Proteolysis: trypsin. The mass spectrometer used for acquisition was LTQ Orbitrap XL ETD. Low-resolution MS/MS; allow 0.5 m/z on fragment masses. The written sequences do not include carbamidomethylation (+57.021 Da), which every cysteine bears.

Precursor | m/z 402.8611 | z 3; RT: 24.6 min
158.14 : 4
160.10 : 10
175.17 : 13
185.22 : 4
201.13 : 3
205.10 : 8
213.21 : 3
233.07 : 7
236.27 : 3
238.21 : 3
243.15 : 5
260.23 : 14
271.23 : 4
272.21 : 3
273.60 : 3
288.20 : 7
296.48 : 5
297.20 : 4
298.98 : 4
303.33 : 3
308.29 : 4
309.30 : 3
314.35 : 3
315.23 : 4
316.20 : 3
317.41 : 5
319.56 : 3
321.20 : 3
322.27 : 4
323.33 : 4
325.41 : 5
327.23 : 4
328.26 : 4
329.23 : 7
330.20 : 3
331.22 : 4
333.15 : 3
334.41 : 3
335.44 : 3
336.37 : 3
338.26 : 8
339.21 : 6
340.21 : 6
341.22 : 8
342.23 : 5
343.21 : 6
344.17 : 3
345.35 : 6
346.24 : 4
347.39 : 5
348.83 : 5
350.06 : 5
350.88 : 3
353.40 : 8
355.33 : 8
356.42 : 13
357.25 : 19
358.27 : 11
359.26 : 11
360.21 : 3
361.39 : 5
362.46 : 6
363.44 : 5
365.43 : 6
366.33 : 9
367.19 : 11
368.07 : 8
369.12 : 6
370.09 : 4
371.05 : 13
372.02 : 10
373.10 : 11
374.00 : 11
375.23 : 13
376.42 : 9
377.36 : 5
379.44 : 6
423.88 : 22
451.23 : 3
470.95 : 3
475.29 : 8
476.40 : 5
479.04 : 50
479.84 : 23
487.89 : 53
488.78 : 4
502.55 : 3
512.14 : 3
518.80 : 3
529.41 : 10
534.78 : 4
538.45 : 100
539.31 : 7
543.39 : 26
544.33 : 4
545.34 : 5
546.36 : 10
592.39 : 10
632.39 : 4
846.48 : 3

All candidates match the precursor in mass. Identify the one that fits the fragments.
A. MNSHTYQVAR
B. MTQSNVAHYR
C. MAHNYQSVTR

B, namely MTQSNVAHYR. Match counts for b and y ions: 6 for A, 13 for B and 8 for C.

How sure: 99%
Peak labels:
- y1, 175.17
- a2, 205.10
- b2, 233.07
- y2, 338.26
- y7²⁺, 423.88
- y3, 475.29
- y8²⁺, 487.89
- y9²⁺, 538.45
- y4, 546.36
- y7, 846.48